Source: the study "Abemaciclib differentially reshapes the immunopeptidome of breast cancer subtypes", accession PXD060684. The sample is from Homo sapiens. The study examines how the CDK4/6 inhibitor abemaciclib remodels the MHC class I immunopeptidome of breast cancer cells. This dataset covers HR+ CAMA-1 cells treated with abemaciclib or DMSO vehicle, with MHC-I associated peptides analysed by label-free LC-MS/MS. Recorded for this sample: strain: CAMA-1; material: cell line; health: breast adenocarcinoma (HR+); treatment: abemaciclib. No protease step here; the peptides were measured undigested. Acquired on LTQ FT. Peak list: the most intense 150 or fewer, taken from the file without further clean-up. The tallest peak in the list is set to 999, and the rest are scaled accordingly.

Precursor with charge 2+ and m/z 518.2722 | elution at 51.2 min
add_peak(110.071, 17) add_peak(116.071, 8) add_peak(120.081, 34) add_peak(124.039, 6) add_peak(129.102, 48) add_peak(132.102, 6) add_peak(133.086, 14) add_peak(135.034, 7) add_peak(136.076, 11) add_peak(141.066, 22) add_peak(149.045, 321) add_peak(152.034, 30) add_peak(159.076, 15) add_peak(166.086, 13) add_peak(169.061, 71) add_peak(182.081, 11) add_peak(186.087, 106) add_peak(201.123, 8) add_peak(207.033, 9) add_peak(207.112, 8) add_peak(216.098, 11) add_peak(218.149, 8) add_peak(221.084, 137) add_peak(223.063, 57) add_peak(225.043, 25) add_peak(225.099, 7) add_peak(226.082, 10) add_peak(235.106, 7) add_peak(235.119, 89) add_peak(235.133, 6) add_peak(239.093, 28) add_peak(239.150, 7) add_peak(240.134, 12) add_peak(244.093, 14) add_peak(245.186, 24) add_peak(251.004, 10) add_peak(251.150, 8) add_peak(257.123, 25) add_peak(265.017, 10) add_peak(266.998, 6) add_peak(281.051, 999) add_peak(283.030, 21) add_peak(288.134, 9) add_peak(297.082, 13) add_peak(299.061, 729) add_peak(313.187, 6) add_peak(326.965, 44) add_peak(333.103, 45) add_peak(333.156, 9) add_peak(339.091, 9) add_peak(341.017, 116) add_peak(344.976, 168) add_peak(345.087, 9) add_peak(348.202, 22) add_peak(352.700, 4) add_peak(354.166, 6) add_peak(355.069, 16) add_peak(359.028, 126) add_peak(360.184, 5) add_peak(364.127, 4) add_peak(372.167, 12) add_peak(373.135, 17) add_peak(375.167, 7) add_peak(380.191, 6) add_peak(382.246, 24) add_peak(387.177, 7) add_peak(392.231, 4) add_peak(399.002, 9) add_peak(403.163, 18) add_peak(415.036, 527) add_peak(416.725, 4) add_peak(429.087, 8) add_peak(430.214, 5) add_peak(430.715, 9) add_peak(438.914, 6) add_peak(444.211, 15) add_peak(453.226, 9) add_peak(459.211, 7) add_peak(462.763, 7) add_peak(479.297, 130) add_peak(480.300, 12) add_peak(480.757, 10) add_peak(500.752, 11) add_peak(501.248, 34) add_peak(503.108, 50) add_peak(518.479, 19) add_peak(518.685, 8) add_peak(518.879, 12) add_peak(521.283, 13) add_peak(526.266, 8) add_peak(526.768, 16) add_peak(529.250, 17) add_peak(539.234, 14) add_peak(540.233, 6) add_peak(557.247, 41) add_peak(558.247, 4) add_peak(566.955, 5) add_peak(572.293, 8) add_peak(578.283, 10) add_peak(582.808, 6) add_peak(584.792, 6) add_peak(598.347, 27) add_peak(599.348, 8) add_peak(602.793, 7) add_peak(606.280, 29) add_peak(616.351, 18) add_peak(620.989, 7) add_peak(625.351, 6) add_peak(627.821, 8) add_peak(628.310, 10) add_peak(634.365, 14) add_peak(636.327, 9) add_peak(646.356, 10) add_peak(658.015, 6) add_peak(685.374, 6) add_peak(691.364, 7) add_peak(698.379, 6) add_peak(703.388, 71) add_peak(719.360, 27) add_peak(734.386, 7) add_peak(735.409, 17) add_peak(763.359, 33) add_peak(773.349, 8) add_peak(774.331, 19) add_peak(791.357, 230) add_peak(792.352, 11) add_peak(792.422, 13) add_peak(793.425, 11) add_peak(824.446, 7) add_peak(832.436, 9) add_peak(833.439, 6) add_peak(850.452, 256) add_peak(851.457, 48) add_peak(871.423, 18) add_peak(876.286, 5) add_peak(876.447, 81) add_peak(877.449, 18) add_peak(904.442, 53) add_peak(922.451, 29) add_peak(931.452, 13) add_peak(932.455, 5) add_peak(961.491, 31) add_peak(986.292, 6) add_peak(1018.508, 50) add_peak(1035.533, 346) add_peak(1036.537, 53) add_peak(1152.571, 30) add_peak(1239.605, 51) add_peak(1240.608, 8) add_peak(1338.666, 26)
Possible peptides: {"GQFSHPHIL": "99%"}
Modifications: none; Formula: C48H70N14O12; Calculated monoisotopic mass: 1034.5298 Da; Precursor error: +0.1 ppm; Explained intensity: 29%; Bonds covered: 7 of 8; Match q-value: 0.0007; Source protein: Ephrin type-A receptor 1 (EPHA1, P21709); Species: Homo sapiens; Neutral mass: 1034.530 Da; Stretches of unproven order: G1-Q2
Peaks accounted for: 110.071: imm(H) | 120.081: imm(F) | 132.102: y1 | 169.061: b2-NH3 | 186.087: b2 | 245.186: y2 | 333.156: b3 | 348.202: internal-PHI | 372.167: internal-FSH | 382.246: y3 | 387.177: b7-H2O++ | 403.163: b4-NH3 | 416.725: y7-H2O++ | 444.211: b8-NH3++ | 459.211: internal-SHPH | 479.297: y4 | 480.300: y4 isotope | 480.757: y8-H2O++ | 529.250: a5 | 539.234: b5-H2O | 540.233: b5-H2O isotope | 557.247: b5 | 558.247: b5 isotope | 616.351: y5 | 685.374: y6-H2O | 703.388: y6 | 763.359: a7 | 773.349: b7-H2O | 774.331: b7-NH3 | 791.357: b7 | 850.452: y7 | 851.457: y7 isotope | 876.447: a8 | 877.449: a8 isotope | 904.442: b8 | 961.491: y8-NH3 | 1035.533: prec | 1036.537: prec isotope